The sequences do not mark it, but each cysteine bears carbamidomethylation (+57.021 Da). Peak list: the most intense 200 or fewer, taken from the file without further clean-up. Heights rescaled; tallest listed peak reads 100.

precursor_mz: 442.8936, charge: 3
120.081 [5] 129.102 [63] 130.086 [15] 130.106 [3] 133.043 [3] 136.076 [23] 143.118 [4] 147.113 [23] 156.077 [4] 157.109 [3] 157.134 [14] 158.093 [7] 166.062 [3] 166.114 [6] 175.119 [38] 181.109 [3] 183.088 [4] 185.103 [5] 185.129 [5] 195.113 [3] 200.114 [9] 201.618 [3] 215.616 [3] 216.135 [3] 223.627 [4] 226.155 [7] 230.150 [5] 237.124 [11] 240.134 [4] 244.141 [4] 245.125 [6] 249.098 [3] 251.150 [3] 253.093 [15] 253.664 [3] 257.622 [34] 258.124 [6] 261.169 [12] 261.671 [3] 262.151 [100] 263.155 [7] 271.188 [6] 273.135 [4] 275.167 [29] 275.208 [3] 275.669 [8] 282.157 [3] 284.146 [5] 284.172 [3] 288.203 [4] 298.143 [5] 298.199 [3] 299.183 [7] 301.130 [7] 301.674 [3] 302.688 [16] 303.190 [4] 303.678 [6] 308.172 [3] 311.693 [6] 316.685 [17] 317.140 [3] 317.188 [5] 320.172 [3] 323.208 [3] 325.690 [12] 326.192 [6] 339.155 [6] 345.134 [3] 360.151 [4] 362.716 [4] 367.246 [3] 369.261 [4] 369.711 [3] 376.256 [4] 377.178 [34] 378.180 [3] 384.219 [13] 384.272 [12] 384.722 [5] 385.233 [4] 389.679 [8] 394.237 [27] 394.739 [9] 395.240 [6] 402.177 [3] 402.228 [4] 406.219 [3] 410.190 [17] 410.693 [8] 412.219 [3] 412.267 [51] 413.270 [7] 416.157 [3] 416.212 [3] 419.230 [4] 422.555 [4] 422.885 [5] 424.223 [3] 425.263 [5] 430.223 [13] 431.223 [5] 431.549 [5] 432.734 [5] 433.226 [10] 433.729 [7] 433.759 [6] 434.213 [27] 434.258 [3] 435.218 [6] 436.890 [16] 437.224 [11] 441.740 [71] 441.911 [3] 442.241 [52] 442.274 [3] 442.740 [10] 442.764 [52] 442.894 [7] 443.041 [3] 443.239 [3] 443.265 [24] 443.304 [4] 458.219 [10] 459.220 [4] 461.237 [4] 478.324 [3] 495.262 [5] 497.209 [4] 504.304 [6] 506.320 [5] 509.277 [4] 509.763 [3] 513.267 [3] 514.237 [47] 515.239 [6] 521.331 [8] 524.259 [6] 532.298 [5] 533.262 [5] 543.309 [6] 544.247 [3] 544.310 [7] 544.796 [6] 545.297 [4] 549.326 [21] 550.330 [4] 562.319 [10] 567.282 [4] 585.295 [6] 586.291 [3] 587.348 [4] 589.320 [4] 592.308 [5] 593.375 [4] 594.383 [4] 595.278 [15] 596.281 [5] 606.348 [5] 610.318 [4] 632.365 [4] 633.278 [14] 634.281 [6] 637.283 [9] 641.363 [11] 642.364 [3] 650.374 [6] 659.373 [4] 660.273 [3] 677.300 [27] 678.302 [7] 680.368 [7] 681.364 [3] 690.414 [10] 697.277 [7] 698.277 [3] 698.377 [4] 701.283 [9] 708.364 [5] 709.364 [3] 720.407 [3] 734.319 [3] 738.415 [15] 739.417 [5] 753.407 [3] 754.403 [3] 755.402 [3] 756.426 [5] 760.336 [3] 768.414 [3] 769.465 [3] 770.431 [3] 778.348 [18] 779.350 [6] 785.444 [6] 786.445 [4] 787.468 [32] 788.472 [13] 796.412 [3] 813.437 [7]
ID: [+43.0058]-RVLHTYHDSR
How sure: near certain, 99%
Could also be: n/a
Modified residues: carbamylation on the N-terminus
Elemental formula: C56H87N21O17
Calculated monoisotopic mass: 1325.6589 Da
Explained intensity: 40%
Backbone bonds with an ion: 9 of 9
Source protein: Septin-6 (SEPTIN6, Q14141)
Position in protein: 138-147
Ion assignments: imm Y at 136.076, y1-H2O at 157.109, y1-NH3 at 158.093, y1 at 175.119, b1 at 200.114, y2-H2O at 244.141, y2-NH3 at 245.125, int. LH at 251.150, int. HD at 253.093, y4 2+ at 257.622, y4 2+ iso1 at 258.124, y2 at 262.151, y2 iso1 at 263.155, a2 at 271.188, int. YH-CO at 273.135, b4 2+ at 275.167, b4 2+ iso1 at 275.669, b2-NH3 at 282.157, b2 at 299.183, int. YH at 301.130, b5-H2O 2+ at 316.685, b5-H2O 2+ iso1 at 317.188, b5 2+ at 325.690, b5 2+ iso1 at 326.192, y5 2+ at 339.155, y3-NH3 at 360.151, y3 at 377.178, y3 iso1 at 378.180, a3 at 384.272, y6 2+ at 389.679, int. HTY at 402.177, b3 at 412.267, b3 iso1 at 413.270, int. YHD at 416.157, p-H2O 3+ at 436.890, p-H2O 3+ iso1 at 437.224, p 3+ at 442.894, y4-NH3 at 497.209, y4 at 514.237, y4 iso1 at 515.239, a4 at 521.331, b8-H2O 2+ at 524.259, b4-NH3 at 532.298, b8 2+ at 533.262, b4 at 549.326, b4 iso1 at 550.330, b5-H2O at 632.365, b5 at 650.374, y5-NH3 at 660.273, y5 at 677.300, y5 iso1 at 678.302, y6-H2O at 760.336, y6 at 778.348, y6 iso1 at 779.350, a6 at 785.444, a6 iso1 at 786.445, b6-NH3 at 796.412, b6 at 813.437

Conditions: The biological source of the sample is Homo sapiens. Sample details: clinical group: histologically normal; time: adult; material: natural killer cells; extract: basic reversed-phase peptide fractionation; method: basic reversed-phase fractionation, LTQ Orbitrap Elite; fraction: 23. Protein digestion was performed with trypsin. Note that fragmentation was by HCD.